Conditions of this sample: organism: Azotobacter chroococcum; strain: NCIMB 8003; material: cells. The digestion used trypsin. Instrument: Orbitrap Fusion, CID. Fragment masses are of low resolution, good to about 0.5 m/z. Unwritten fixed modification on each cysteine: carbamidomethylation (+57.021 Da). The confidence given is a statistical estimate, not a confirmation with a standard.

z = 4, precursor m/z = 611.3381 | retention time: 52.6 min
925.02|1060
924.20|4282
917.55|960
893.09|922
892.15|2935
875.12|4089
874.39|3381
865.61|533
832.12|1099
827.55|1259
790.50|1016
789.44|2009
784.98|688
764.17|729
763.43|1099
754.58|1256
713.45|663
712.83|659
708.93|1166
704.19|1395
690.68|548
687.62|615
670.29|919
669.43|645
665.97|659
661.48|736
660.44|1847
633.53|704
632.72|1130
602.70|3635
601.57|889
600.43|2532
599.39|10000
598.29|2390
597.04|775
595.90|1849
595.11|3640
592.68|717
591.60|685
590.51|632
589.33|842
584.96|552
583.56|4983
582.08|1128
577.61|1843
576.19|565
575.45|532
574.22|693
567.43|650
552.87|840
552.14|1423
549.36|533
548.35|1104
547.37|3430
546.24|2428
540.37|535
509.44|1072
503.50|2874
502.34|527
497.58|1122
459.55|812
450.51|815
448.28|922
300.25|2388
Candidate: LKAFDHRLIDQSTQEIVETAK
Confidence in the match: very high
Runners-up: -
PTMs: none | Molecular formula: C107H176N30O35 | Error: +13.0 ppm | Bond coverage: 8 of 20 | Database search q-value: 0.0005 | Measured neutral mass: 2441.323 Da
Fragment matches: {"y4": 448.28, "y8^2": 459.55, "y5": 547.37, "y5 iso1": 548.35, "b15^3": 595.11, "y6": 660.44, "y6 iso1": 661.48, "b11^2": 669.43, "b18^3": 708.93, "b12^2": 712.83, "b13-18^2": 754.58, "b13^2": 763.43, "y7": 789.44, "y7 iso1": 790.50, "b14^2": 827.55, "b15^2": 892.15, "y8": 917.55}